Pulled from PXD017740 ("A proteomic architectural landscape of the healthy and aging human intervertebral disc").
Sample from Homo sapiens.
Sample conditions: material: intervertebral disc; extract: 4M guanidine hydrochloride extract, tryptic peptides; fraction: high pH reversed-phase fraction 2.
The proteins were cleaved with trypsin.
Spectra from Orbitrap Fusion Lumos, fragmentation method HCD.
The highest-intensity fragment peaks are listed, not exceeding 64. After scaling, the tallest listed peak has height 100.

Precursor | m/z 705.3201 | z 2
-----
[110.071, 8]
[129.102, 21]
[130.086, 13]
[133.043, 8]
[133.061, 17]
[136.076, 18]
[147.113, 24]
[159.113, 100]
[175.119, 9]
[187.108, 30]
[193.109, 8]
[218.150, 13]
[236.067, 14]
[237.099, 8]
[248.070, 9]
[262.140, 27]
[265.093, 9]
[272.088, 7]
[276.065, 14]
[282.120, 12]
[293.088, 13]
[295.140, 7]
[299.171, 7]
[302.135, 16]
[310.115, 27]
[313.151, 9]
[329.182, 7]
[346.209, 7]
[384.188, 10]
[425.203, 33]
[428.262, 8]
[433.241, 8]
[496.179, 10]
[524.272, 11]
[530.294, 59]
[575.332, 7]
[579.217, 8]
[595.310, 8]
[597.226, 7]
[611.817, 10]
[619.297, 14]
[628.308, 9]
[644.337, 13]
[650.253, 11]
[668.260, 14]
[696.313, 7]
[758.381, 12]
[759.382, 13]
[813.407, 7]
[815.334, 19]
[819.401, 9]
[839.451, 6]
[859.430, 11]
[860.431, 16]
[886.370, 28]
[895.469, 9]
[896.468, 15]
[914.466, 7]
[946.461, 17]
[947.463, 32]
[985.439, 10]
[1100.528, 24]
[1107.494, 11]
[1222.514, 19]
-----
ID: (cam)-DHGETAFAVYDK
Estimated confidence: likely
Also possible: DH(cam)GETAFAVYDK [long shot]; D(cam)HGETAFAVYDK [long shot]
Localization is not certain.
Taxon: Homo sapiens; Measured neutral mass: 1408.626 Da
Annotation (first sequence): 147.113 is y1, 262.140 is y2, 425.203 is y3, 524.272 is y4, 595.310 is y5, 813.407 is y7, 914.466 is y8, 1100.528 is y10, 619.297 is y11++, 310.115 is b2, 496.179 is b4, 597.226 is b5, 668.260 is b6, 815.334 is b7, 886.370 is b8, 985.439 is b9, 129.102 is y1-H2O, 130.086 is y1-NH3, 579.217 is b5-H2O, 650.253 is b6-H2O, 282.120 is a2, 696.313 is prec-H2O++, 302.135 is int. ETA, 110.071 is imm. H, 136.076 is imm. Y